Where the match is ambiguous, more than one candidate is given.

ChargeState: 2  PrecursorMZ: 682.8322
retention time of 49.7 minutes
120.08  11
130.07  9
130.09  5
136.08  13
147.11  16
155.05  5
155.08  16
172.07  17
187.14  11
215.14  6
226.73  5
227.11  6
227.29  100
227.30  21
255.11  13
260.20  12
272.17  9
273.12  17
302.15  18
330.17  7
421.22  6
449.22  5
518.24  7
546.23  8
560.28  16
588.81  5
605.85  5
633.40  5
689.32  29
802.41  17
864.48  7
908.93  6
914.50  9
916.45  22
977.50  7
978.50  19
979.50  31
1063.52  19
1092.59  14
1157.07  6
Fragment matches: 272.17 is y2 +PR, 560.28 is y5 +SSN, 689.32 is y6 +E, 802.41 is y7 +L, 916.45 is y8 +N, 1063.52 is y9 +F, 155.08 is b2 +PG, 302.15 is b3 +F, 449.22 is b4 +F, 546.23 is b5-NH3, 421.22 is a4, 330.17 is internal LES, 120.08 is immonium F
Assignment: PGFFNLESSNPR 99%
Mods: none | Calculated monoisotopic mass: 1363.6521 Da | Bonds covered: 7 of 11 | Taxon: Homo sapiens | Observed mass: 1363.650 Da | Order not shown by the fragments: P1-G2, S8-N10, P11-R12

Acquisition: Sample: Homo sapiens. The protease used was trypsin. The fragmentation method was HCD, and the measurements were made on Orbitrap Exploris 480.